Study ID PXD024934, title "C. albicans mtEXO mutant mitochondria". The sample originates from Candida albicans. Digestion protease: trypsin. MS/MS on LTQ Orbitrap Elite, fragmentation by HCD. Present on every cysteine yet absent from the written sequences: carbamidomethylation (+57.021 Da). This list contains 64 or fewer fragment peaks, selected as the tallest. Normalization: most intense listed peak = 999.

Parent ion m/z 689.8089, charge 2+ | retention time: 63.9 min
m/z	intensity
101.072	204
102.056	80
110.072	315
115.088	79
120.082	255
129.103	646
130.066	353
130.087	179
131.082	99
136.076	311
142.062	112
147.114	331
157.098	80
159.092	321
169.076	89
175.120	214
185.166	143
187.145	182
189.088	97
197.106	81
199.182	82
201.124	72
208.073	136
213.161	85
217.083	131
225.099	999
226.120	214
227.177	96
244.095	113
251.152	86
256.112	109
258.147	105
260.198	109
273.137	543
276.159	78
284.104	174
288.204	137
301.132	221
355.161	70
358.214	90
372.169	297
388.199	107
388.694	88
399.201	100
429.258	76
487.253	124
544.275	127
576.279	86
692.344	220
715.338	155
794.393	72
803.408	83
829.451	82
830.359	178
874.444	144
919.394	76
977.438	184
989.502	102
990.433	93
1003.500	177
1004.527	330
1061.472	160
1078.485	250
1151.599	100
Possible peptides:
- NWTFDGNGPNEK, firm
Formula: C60H83N17O21
Monoisotopic mass: 1377.5949 Da
Share of listed intensity explained: 34%
Cleavages seen: 7 of 11
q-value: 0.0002
Precursor neutral mass: 1377.603 Da
Order taken from the database: N1-W2, F4-D5, G6-N7, P9-N10
Marked peaks: y1-H2O (129.103); a2 (273.137); y1 (147.114); W immonium (159.092); F immonium (120.082); y10 (1078.485); b2 (301.132); y9 (977.438); y1-NH3 (130.087); b2-NH3 (284.104); y7 (715.338); y5 (544.275); y4 (487.253); y2-H2O (258.147); E immonium (102.056); y2 (276.159)